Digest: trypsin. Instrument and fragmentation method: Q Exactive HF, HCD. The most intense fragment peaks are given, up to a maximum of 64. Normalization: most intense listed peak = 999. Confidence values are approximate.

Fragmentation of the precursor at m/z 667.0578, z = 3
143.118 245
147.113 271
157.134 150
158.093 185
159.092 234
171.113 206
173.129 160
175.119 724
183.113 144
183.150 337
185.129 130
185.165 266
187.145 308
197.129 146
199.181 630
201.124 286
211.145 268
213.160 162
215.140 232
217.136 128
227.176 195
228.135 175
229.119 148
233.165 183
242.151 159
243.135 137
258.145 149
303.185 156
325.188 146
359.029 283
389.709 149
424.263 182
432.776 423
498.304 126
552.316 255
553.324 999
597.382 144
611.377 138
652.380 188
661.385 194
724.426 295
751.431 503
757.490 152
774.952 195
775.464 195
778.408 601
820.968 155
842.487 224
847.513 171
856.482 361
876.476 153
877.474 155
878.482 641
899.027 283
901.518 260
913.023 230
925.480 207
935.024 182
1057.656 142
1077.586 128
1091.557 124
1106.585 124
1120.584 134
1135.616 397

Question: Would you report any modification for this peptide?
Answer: Nope.

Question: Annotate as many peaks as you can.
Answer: y1-NH3 = 158.09, y1 = 175.12, internal PI-CO = 183.15, a2 = 199.18, internal ID-CO = 201.12, internal PI = 211.15, b2 = 227.18, internal ID = 229.12, y6++ = 389.71, b7-NH3++ = 424.26, b7++ = 432.78, b4 = 498.30, y4 = 552.32, y13+++ = 553.32, b10++ = 611.38, precursor-NH3+++ = 661.39, b12++ = 724.43, y12++ = 751.43, b13++ = 774.95, y6 = 778.41, y13-NH3++ = 820.97, b7-NH3 = 847.51, b14++ = 856.48, y14-NH3++ = 878.48, b15++ = 913.02, y7 = 925.48, y15-NH3++ = 935.02, b9-NH3 = 1057.66, y9 = 1135.62

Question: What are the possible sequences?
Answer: LIDRPIRPIFPETYLR, confident